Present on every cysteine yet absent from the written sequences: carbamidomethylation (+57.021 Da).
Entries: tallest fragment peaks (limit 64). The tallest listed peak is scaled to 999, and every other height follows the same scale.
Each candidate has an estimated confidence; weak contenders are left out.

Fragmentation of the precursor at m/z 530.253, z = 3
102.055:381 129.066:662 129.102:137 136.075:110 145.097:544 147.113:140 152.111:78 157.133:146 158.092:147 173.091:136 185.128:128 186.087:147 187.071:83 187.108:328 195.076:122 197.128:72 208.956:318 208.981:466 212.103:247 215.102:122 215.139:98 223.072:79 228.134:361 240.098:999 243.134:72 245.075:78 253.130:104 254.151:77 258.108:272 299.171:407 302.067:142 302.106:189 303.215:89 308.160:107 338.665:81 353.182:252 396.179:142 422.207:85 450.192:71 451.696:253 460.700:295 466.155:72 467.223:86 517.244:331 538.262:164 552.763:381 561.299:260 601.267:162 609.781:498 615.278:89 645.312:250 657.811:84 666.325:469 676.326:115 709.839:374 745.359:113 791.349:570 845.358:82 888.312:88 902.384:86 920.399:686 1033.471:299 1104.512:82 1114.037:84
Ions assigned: 147.11 = y1 +K; 303.22 = y2 +R; 152.11 = y2^2+; 561.30 = y4 +EE; 676.33 = y5 +D; 338.67 = y5^2+; 791.35 = y6 +D; 396.18 = y6^2+; 920.40 = y7 +E; 460.70 = y7^2+; 1033.47 = y8 +L; 517.24 = y8^2+; 1104.51 = y9 +A; 552.76 = y9^2+; 609.78 = y10^2+ +N; 666.33 = y11^2+ +L; 258.11 = b2 +EQ; 129.10 = y1-H2O; 902.38 = y7-H2O; 451.70 = y7-H2O^2+; 601.27 = y10-NH3^2+; 657.81 = y11-NH3^2+; 240.10 = b2-H2O; 353.18 = b3-H2O; 467.22 = b4-H2O; 538.26 = b5-H2O; 102.06 = a1; 157.13 = int(AL-CO); 158.09 = int(NA-CO); 185.13 = int(AL); 186.09 = int(NA); 215.14 = int(LE-CO); 228.13 = int(LN); 243.13 = int(LE); 245.08 = int(ED); 299.17 = int(LNA)
Suggested sequence: EQLNALEDDEERK - very strong, 99%
Modifications: none
Theoretical neutral mass: 1587.7376 Da
Matched intensity: 63%
Bonds covered: 10 of 12
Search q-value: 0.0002
Order not fixed by the main ion series: E1-Q2

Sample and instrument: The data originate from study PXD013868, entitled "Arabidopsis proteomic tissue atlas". Sample origin: Arabidopsis thaliana. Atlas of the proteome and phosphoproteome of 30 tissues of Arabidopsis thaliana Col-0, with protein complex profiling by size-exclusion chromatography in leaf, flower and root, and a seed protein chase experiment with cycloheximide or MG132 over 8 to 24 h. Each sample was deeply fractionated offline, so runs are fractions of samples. The sample: strain: Columbia-0; genotype: wild type. Peptides were generated by digestion with trypsin. MS/MS on Q Exactive HF, fragmentation by HCD.